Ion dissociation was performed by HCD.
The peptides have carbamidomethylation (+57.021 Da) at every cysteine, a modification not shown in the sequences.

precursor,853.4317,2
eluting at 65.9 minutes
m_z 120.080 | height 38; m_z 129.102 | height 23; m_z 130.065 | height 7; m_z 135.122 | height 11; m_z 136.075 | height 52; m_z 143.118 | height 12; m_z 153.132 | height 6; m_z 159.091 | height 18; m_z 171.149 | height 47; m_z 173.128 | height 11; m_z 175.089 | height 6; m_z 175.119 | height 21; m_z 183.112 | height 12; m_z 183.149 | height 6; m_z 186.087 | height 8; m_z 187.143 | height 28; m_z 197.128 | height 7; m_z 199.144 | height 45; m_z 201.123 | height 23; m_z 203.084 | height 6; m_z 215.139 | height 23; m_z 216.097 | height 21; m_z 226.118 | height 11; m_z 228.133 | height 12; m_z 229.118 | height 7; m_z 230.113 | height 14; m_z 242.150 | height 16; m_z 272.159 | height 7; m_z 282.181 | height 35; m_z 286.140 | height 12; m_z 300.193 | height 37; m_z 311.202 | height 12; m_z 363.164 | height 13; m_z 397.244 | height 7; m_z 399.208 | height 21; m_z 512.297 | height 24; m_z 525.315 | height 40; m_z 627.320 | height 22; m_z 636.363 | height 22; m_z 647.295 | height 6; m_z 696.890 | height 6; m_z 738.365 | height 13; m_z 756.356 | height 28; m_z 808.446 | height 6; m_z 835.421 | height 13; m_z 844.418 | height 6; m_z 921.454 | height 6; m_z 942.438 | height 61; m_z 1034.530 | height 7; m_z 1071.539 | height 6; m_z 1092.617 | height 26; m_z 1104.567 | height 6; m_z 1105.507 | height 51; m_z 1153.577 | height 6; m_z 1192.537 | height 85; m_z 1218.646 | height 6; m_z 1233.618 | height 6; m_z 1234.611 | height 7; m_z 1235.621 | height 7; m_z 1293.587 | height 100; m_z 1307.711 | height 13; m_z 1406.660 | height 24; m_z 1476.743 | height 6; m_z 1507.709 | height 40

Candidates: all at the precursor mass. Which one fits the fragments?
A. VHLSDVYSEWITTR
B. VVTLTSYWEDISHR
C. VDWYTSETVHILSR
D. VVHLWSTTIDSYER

The answer is B.

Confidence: near certain
Annotation: Imm-Y 136.08, Imm-W 159.09, a2+ 171.15, internal VT-CO 173.13, y1+ 175.12, internal VT-H2O 183.11, internal TL-CO 187.14, internal TL-H2O 197.13, b2+ 199.14, internal VT 201.12, internal TL 215.14, internal DI 229.12, b3-H2O+ 282.18, b3+ 300.19, y3+ 399.21, y4+ 512.30, y5+ 627.32, y10++ 647.30, y6+ 756.36, precursor-H2O++ 844.42, y7+ 942.44, y8+ 1105.51, y9+ 1192.54, y10+ 1293.59, y11+ 1406.66, y12+ 1507.71